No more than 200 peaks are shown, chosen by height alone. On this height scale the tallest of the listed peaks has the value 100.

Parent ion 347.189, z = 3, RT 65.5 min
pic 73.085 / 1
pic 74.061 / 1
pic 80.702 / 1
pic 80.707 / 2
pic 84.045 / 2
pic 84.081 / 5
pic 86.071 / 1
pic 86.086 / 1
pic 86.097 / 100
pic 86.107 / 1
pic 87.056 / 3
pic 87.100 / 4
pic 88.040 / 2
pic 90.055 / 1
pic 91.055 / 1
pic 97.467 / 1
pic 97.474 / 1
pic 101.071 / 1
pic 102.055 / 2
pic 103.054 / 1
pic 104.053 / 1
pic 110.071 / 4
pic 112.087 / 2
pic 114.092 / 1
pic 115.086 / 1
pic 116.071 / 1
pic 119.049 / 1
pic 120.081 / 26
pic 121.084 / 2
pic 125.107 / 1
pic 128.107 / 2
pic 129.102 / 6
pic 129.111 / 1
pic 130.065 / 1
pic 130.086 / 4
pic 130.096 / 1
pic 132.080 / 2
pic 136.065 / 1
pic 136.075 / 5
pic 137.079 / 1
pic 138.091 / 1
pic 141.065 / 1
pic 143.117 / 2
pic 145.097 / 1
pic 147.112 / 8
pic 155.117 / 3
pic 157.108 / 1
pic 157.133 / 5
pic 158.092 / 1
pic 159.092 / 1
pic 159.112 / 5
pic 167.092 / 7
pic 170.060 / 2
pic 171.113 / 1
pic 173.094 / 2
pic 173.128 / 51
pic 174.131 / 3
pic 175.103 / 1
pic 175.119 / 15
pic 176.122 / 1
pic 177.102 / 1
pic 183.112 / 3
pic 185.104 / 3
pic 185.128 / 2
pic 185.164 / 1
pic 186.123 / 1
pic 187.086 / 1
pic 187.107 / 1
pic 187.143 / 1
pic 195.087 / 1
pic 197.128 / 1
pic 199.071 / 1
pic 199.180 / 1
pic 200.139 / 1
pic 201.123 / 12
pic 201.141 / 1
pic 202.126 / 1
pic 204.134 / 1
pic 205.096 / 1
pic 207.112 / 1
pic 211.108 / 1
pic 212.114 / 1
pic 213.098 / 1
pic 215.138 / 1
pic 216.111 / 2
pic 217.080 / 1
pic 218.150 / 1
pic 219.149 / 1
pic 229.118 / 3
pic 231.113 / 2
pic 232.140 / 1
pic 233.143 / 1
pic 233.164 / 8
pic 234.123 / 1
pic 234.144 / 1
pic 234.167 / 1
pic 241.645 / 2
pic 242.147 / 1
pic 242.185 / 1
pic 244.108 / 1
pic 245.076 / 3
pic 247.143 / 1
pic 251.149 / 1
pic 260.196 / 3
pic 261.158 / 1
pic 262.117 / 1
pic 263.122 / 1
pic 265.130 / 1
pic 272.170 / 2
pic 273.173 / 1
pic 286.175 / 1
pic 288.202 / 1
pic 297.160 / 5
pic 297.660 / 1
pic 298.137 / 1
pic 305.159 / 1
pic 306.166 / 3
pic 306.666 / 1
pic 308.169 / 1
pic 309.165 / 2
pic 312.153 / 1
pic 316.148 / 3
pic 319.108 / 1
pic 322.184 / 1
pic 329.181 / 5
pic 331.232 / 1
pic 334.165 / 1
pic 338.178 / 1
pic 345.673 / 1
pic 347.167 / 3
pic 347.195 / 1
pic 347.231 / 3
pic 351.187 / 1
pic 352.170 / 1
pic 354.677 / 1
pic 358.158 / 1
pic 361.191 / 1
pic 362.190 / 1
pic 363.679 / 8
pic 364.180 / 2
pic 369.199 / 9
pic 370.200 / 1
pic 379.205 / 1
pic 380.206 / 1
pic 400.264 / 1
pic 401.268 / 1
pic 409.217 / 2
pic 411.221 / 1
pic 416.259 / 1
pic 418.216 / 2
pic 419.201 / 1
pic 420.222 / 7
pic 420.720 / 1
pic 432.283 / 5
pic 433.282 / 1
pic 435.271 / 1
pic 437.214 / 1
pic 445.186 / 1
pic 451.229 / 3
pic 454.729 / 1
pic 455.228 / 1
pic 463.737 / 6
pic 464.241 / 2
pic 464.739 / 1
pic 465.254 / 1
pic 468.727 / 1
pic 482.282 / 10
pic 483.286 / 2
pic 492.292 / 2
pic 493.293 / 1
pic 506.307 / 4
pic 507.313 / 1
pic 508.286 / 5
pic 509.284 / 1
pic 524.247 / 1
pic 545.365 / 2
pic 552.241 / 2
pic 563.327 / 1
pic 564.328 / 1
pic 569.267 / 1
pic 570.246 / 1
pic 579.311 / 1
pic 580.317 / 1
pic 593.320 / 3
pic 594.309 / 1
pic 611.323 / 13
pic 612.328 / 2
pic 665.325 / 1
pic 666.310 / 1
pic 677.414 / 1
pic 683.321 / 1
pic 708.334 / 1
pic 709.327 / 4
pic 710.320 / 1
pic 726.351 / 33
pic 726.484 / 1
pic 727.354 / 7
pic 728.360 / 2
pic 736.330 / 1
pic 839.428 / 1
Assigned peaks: 86.097 = imm(L/I) | 173.128 = a2 | 726.351 = y5 | 175.119 = y1 | 611.323 = y4 | 201.123 = b2 | 482.282 = y3 | 369.199 = y2 | 363.679 = y5²⁺ | 420.222 = y6²⁺ | 727.354 = y5 iso1 | 463.737 = y7²⁺ | 297.160 = y4-H2O²⁺ | 110.071 = imm(H) | 87.100 = imm(L/I) iso1 | 709.327 = y5-NH3 | 306.166 = y4²⁺ | 183.112 = b2-H2O | 593.320 = y4-H2O | 316.148 = int(SLD) | 229.118 = int(LD) | 245.076 = int(DE) | 174.131 = a2 iso1 | 185.104 = y2²⁺ | 112.087 = imm(R-NH3) | 241.645 = y3²⁺ | 552.241 = int(DELH[+57.0215]) | 364.180 = y5²⁺ iso1 | 612.328 = y4 iso1 | 84.045 = imm(E-H2O) | 464.241 = y7²⁺ iso1 | 102.055 = imm(E) | 483.286 = y3 iso1 | 88.040 = imm(D) | 728.360 = y5 iso2 | 217.080 = int(DE-CO) | 352.170 = y2-NH3 | 308.169 = int(LH[+57.0215]) | 370.200 = y2 iso1 | 158.092 = y1-NH3 | 437.214 = int(ELH[+57.0215]) | 420.720 = y6²⁺ iso1 | 202.126 = b2 iso1 | 351.187 = y2-H2O | 454.729 = y7-H2O²⁺ | 708.334 = y5-H2O | 297.660 = y4-H2O²⁺ iso1 | 176.122 = y1 iso1 | 411.221 = b4-H2O | 419.201 = int(ELH[+57.0215]-H2O) | 157.108 = y1-H2O | 358.158 = int(LDE) | 464.739 = y7²⁺ iso2 | 306.666 = y4²⁺ iso1 | 455.228 = y7-H2O²⁺ iso1 | 242.147 = y3²⁺ iso1 | 839.428 = y6 | 354.677 = y5-H2O²⁺ | 465.254 = y3-NH3 | 298.137 = int(SLD-H2O)
Rank 1: LSLDELH[+57.0215]R
Match probability: 75%
Competing matches: anything else (25%)

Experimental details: Sample source (organism): Mus musculus. Conditions of this sample: genotype: wild type. Protein cleavage by trypsin. Note that the data were acquired on Q Exactive Plus with HCD fragmentation.